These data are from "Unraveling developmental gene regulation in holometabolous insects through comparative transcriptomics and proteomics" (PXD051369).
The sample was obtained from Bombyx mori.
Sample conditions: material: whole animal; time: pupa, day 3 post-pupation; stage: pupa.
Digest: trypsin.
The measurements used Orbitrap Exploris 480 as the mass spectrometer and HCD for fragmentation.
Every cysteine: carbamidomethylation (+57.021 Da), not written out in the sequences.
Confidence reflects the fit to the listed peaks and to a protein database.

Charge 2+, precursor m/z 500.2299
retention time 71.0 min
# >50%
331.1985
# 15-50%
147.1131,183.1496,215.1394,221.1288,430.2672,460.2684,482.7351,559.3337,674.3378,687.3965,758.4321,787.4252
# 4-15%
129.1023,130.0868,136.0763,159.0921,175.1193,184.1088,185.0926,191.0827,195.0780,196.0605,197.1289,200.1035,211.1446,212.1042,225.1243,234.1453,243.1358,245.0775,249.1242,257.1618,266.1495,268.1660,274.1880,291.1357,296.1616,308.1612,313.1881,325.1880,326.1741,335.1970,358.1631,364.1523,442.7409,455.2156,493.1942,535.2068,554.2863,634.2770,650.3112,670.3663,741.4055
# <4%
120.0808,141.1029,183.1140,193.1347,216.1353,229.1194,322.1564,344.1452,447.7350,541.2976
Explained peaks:
  175.1193 y1 +R
  650.3112 y5
  322.1564 a2
  120.0808 imm F
  136.0763 imm Y
  159.0921 imm W
Putative IDs:
1. YWCAFPR | 75%
Precursor neutral mass: 998.445 Da
Likely interfering peptide: ELAQVWVR [z=2] - b2 243.1358, y2 274.1880, y3 460.2684, b5 541.2976, y4 559.3337, y5 687.3965, y6 758.4321